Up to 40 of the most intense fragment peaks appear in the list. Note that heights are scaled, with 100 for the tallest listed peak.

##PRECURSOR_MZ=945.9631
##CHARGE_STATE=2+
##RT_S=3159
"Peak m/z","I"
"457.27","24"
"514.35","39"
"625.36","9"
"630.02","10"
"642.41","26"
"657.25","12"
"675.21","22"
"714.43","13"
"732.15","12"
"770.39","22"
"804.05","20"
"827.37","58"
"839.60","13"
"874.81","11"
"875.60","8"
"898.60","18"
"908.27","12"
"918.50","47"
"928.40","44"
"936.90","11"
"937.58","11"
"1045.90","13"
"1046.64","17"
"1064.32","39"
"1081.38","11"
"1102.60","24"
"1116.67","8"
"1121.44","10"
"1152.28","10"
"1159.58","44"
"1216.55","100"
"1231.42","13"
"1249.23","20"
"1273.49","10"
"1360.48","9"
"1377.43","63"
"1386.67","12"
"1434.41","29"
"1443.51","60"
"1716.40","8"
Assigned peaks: 457.27 -> y4; 514.35 -> y5 +G; 642.41 -> y6 +Q; 770.39 -> y7 +Q; 827.37 -> y8 +G; 898.60 -> y9 +A; 1102.60 -> y11 +FG; 1159.58 -> y12 +G; 1216.55 -> y13 +G; 1386.67 -> y15 +GL; 1443.51 -> y16 +G; 804.05 -> y17^2+ +Y; 839.60 -> y18^2+ +A; 874.81 -> y19^2+ +A; 675.21 -> b8; 732.15 -> b9 +G; 1064.32 -> b13; 1121.44 -> b14 +G; 1377.43 -> b16 +QQ; 1434.41 -> b17 +G; 625.36 -> y6-NH3; 657.25 -> b8-H2O; 714.43 -> b9-H2O; 918.50 -> b11-H2O; 1046.64 -> b13-H2O; 1231.42 -> b15-H2O; 1360.48 -> b16-NH3; 936.90 -> precursor-H2O^2+
Putative peptide: AAAAYGGLGGFGAGQQGPGQR, probability 0.99
PTMs: none
Error: -0.9 ppm
Backbone bonds with an ion: 14 of 20
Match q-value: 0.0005
Residues whose order the peaks leave open: G7-L8, F11-G12, P18-R21

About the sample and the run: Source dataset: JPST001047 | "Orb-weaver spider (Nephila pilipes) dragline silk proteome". The origin of the sample is Nephila pilipes. Sample details: material: dragline silk. Proteins were proteolysed with trypsin. Tandem mass spectra were obtained on LTQ Orbitrap. Low-resolution MS/MS; allow 0.5 m/z on fragment masses.